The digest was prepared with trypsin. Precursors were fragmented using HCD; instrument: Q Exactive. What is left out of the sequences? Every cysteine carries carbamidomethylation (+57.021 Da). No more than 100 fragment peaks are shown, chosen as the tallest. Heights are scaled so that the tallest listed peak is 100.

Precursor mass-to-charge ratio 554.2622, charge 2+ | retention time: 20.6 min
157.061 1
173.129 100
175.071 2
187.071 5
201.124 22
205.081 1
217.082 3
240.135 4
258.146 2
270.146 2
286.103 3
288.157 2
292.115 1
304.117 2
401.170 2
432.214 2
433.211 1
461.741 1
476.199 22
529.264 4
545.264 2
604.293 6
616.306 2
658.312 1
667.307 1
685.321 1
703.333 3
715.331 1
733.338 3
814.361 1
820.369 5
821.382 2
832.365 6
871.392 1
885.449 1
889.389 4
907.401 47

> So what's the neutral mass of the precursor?
A neutral mass of 1106.510 Da follows from (m/z − 1.00728) × 2.

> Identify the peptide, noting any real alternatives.
SISSEKPSSEG (prob. 0.99)

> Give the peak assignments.
157.06 -> internal SS-18, 173.13 -> a2, 175.07 -> internal SS, 187.07 -> y2-18, 201.12 -> b2, 205.08 -> y2, 217.08 -> internal SE, 240.14 -> internal EK-18, 258.15 -> internal EK, 270.15 -> b3-18, 286.10 -> internal SSE-18, 288.16 -> b3, 292.12 -> y3, 304.12 -> internal SSE, 401.17 -> internal PSSE, 476.20 -> y5, 604.29 -> y6, 715.33 -> y7-18, 733.34 -> y7, 820.37 -> y8, 889.39 -> y9-18, 907.40 -> y9

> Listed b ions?
b2 and b3.

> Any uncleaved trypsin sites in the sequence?
No missed sites.